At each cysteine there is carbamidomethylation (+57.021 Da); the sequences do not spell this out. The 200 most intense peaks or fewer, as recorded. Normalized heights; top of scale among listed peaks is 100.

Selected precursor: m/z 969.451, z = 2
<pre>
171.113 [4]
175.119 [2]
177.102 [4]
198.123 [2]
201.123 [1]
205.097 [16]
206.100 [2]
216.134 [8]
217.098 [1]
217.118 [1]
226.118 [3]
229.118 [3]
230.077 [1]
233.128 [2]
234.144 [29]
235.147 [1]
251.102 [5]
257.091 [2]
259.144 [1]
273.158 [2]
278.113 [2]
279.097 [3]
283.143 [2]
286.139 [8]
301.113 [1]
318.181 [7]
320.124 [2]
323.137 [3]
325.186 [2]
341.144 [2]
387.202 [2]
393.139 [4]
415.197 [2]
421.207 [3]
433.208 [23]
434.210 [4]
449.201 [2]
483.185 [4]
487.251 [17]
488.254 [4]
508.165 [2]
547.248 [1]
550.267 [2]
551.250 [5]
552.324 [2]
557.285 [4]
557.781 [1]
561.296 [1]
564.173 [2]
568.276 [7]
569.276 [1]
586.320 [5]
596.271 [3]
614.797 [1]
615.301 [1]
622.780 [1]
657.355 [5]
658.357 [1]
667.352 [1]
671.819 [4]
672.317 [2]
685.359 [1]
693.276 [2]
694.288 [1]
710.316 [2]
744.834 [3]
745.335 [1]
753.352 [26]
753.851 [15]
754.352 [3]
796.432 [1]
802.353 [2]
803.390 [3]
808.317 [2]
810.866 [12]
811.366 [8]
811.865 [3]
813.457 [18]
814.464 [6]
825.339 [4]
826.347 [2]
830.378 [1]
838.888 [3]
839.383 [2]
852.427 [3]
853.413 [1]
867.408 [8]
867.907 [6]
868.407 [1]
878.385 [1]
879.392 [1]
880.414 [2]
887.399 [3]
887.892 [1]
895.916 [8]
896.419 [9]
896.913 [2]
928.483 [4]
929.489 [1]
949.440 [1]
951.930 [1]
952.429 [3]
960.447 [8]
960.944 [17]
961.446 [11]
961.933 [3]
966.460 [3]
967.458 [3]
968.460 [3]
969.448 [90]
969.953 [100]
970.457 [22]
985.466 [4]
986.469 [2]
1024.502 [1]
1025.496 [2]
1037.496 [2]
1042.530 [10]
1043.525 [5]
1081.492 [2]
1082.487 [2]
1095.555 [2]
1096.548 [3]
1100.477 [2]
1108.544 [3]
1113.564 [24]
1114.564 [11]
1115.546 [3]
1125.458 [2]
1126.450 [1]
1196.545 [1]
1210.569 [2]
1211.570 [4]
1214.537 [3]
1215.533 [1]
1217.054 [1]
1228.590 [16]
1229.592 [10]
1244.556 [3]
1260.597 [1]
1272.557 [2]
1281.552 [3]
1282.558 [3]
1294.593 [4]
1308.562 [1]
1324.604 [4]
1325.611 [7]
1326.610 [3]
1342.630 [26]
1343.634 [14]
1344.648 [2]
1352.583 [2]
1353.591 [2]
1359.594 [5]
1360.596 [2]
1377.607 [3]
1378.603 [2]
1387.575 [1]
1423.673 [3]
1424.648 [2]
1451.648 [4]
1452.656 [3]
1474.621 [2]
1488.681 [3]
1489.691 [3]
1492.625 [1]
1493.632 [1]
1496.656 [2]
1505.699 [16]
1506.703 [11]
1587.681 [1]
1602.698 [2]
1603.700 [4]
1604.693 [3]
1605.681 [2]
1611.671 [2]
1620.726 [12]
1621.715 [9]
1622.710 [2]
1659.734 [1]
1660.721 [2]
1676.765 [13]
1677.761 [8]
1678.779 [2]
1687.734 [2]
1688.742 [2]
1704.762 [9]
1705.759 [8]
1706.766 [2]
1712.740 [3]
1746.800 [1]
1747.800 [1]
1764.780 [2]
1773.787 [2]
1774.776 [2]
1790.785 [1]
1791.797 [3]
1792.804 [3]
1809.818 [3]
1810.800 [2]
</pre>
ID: FGLDYNDANDRAVN(-nh3)GVSK - 70%
Precursor neutral mass: 1936.887 Da
Marked peaks: 234.144 (y2+) | 487.251 (y5+) | 586.320 (y6+) | 657.355 (y7+) | 813.457 (y8+) | 928.483 (y9+) | 1042.530 (y10+) | 1113.564 (y11+) | 557.285 (y11++) | 1228.590 (y12+) | 614.797 (y12++) | 1342.630 (y13+) | 671.819 (y13++) | 1505.699 (y14+) | 753.352 (y14++) | 1620.726 (y15+) | 810.866 (y15++) | 867.408 (y16++) | 895.916 (y17++) | 205.097 (b2+) | 318.181 (b3+) | 433.208 (b4+) | 596.271 (b5+) | 710.316 (b6+) | 825.339 (b7+) | 1125.458 (b10+) | 1281.552 (b11+) | 1352.583 (b12+) | 1451.648 (b13+) | 1704.762 (b16+) | 1791.797 (b17+) | 216.134 (y2-H2O+) | 217.118 (y2-NH3+) | 796.432 (y8-NH3+) | 1025.496 (y10-NH3+) | 1095.555 (y11-H2O+) | 1211.570 (y12-NH3+) | 1325.611 (y13-NH3+) | 1488.681 (y14-NH3+) | 744.834 (y14-NH3++) | 1603.700 (y15-NH3+) | 802.353 (y15-NH3++) | 415.197 (b4-H2O+) | 808.317 (b7-NH3+) | 1587.681 (b15-H2O+) | 1687.734 (b16-NH3+) | 1773.787 (b17-H2O+) | 887.399 (b17-H2O++) | 177.102 (a2+) | 568.276 (a5+) | 1676.765 (a16+) | 960.447 (parent-H2O++) | 960.944 (parent-NH3++) | 969.448 (parent++) | 171.113 (int(GL)) | 201.123 (int(LD-CO)) | 229.118 (int(LD)) | 230.077 (int(ND)) | 251.102 (int(DY-CO)) | 278.113 (int(YN)) | 279.097 (int(DY)) | 286.139 (int(GLD)) | 301.113 (int(NDA)) | 341.144 (int(N(-nh3)GVS)) | 393.139 (int(DYN)) | 449.201 (int(GLDY)) | 508.165 (int(DYND)) | 206.100 (b2+ isotope) | 235.147 (y2+ isotope) | 434.210 (b4+ isotope) | 488.254 (y5+ isotope) | 569.276 (a5+ isotope) | 615.301 (y12++ isotope) | 658.357 (y7+ isotope) | 672.317 (y13++ isotope) | 745.335 (y14-NH3++ isotope) | 753.851 (y14++ isotope) | 754.352 (y14++ 2nd isotope) | 811.366 (y15++ isotope) | 811.865 (y15++ 2nd isotope) | 814.464 (y8+ isotope) | 826.347 (b7+ isotope) | 867.907 (y16++ isotope) | 868.407 (y16++ 2nd isotope) | 896.419 (y17++ isotope) | 896.913 (y17++ 2nd isotope) | 929.489 (y9+ isotope) | 961.446 (parent-NH3++ isotope) | 969.953 (parent++ isotope) | 970.457 (parent++ 2nd isotope) | 1043.525 (y10+ isotope) | 1114.564 (y11+ isotope) | 1229.592 (y12+ isotope) | 1282.558 (b11+ isotope) | 1326.610 (y13-NH3+ isotope) | 1343.634 (y13+ isotope) | 1344.648 (y13+ 2nd isotope) | 1353.591 (b12+ isotope) | 1452.656 (b13+ isotope) | 1489.691 (y14-NH3+ isotope) | 1506.703 (y14+ isotope) | 1604.693 (y15-NH3+ isotope) | 1677.761 (a16+ isotope) | 1678.779 (a16+ 2nd isotope) | 1688.742 (b16-NH3+ isotope) | 1705.759 (b16+ isotope) | 1706.766 (b16+ 2nd isotope) | 1774.776 (b17-H2O+ isotope) | 1792.804 (b17+ isotope)

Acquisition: Organisms in this study: Alteromonas macleodii and Ruegeria pomeroyi DSS-3. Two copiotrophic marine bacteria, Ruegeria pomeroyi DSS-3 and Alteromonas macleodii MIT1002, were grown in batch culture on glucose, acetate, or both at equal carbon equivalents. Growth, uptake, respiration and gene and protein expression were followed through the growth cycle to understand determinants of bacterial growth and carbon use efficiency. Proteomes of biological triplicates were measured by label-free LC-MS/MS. Experimental condition: strain: DSS-3; material: cells; medium: acetate. Digestion was done with trypsin. The experiment used Orbitrap Fusion as its mass spectrometer.